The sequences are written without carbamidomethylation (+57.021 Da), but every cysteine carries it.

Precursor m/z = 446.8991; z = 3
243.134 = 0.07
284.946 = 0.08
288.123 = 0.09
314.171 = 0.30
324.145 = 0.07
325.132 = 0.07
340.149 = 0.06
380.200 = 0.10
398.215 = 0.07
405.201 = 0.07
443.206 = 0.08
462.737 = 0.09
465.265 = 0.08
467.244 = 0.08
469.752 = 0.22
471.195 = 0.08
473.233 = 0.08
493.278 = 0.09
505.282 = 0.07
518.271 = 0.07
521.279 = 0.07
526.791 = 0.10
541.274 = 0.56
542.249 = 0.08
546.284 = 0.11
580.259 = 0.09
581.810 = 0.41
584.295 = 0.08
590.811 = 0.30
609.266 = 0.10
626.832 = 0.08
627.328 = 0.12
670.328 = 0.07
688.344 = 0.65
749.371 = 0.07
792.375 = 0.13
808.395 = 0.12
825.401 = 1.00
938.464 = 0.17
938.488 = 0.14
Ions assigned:
825.401 y7
688.344 y6
541.274 y5
581.810 y10-H2O 2+
314.171 int. AEI
590.811 y10 2+
469.752 y8 2+
938.488 y8
288.123 b3
493.278 int. EILH
670.328 y6-H2O
243.134 int. EI
ID: SAEILHFGEHAK
Confidence: confident
PTMs: none
Chemical formula: C60H91N17O18
Monoisotopic mass: 1337.6728 Da
Cleavages seen: 6 of 11
Source protein: Dihydrolipoyl dehydrogenase (lpdA-1, Q57D13)
Residues: 56-67
Taxon: Brucella abortus

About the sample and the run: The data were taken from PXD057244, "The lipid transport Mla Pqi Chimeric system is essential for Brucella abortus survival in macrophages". Biological source: Brucella abortus. The sample: material: cell lysate; extract: Strep-tag affinity pull-down of MpcA (MagStrep XT beads). Peptides were generated by digestion with trypsin. Instrument of acquisition: timsTOF Pro.